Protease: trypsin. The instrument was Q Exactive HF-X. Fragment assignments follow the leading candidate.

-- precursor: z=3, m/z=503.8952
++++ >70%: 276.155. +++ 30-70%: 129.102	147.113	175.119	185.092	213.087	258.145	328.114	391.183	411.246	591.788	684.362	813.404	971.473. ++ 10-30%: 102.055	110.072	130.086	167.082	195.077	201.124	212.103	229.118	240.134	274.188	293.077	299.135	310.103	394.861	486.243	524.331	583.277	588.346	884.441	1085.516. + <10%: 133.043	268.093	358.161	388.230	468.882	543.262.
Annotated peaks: y(1) = 175.119 | y(2) = 274.188 | y(3) = 411.246 | y(4) = 524.331 | y(5) = 684.362 | y(6) = 813.404 | y(7) = 884.441 | y(8) = 971.473 | y(8)²⁺ = 486.243 | y(9) = 1085.516 | y(9)²⁺ = 543.262 | y(10)²⁺ = 591.788 | y(10)³⁺ = 394.861 | b(2) = 213.087 | b(3) = 328.114 | y(10)-NH3²⁺ = 583.277 | b(2)-H2O = 195.077 | b(3)-H2O = 310.103 | a(2) = 185.092 | internal PN = 212.103 | internal PNS = 299.135 | immonium E = 102.055 | immonium H = 110.072 | immonium C(cam) = 133.043
Best hit: DPDPNSAEC[Carbamidomethyl]LHVR (high)
Modifications: carbamidomethylation on C9 | Formula: C61H96N20O23S | Theoretical neutral mass: 1508.6678 Da | Explained intensity: 59% | Bonds covered: 11 of 12 | Measured neutral mass: 1508.664 Da | Order not shown by the fragments: D1-P2